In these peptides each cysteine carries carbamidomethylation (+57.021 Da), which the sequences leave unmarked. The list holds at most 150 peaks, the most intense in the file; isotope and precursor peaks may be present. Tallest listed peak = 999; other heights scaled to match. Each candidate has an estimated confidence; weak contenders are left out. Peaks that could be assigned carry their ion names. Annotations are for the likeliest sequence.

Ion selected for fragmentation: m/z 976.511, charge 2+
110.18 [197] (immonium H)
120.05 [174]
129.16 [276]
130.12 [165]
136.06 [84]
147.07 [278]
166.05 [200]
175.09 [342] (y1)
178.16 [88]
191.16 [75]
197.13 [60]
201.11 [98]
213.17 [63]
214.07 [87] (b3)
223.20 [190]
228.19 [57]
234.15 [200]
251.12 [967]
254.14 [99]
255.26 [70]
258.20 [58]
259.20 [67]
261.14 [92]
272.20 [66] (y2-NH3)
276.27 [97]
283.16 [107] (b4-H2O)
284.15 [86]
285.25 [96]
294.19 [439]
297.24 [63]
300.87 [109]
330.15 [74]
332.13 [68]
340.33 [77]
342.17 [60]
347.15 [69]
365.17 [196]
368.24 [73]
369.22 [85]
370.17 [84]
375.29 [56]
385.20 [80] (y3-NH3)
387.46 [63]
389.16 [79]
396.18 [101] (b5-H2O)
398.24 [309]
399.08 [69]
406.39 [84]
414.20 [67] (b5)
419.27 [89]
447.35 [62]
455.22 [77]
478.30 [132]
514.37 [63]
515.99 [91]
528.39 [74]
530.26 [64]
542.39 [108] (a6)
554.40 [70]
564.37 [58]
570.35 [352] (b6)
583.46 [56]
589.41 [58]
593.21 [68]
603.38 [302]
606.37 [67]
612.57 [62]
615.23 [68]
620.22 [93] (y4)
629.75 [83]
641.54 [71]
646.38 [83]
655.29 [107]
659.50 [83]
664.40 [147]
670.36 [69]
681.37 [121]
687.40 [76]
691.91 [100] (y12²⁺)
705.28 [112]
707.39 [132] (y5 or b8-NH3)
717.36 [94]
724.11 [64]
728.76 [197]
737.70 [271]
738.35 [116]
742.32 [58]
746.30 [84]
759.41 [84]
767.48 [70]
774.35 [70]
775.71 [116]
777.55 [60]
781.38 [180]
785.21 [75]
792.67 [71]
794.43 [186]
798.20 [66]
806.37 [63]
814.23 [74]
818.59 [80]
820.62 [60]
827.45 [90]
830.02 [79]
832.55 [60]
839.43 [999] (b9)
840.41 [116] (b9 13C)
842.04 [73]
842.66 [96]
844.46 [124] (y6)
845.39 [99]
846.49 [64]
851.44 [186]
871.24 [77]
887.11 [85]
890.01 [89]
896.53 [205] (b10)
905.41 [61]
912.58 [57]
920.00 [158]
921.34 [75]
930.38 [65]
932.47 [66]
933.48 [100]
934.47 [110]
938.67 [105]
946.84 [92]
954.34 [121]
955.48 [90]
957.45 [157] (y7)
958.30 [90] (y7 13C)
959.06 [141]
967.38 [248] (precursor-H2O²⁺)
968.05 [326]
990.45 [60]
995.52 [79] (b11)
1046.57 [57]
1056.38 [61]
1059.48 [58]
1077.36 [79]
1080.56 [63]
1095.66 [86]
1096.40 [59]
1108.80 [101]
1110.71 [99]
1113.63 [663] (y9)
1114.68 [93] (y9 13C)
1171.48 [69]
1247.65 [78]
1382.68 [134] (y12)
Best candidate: GGVSLRPGDGVIHSW[+31.9898]LNR [0.90]
Modified residues: dioxidation on W15
Elemental formula: C84H134N28O26
Theoretical neutral mass: 1951.0024 Da
Bonds covered: 9 of 17
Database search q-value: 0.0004
Observed mass: 1951.007 Da
Residues whose order the peaks leave open: G1-V3, S4-L5, P7-D9, H13-S14, W15-N17

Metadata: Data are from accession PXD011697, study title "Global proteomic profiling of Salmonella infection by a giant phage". The sample derives from Salmonella phage SPN3US. Sample conditions: material: cells; medium: M9CA medium with glucose. The digestion used trypsin. Data were collected on Orbitrap Fusion Lumos. Low-resolution MS/MS; allow 0.5 m/z on fragment masses.